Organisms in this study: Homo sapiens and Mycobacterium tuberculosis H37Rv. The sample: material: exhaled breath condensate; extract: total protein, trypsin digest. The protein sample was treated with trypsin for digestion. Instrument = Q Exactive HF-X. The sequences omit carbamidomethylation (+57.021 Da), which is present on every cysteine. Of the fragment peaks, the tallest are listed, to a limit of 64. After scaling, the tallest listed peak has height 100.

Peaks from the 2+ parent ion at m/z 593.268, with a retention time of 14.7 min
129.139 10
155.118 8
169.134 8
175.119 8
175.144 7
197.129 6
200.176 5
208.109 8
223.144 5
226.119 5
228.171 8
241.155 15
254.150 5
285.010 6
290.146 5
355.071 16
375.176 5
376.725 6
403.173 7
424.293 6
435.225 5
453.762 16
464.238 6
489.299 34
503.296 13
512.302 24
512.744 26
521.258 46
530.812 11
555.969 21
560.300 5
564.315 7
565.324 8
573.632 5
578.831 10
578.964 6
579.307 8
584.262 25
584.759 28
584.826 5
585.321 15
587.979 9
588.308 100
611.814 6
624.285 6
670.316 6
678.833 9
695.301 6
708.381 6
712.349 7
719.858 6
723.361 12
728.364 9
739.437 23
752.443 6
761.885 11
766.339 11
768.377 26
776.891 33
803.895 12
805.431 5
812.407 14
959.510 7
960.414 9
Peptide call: QPGHAEFEDR [strong]
PTMs: none; Bonds covered: 5 of 9; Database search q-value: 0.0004; Stretches of unproven order: Q1-P2, G3-H4, E6-E8
Matched peaks:
y1+ 175.119
b2-H2O+ 208.109
b2+ 226.119
y2+ 290.146
b7-H2O++ 375.176
b4-NH3+ 403.173
p-H2O++ 584.262
p-NH3++ 584.759
y5+ 695.301
y6+ 766.339
y8+ 960.414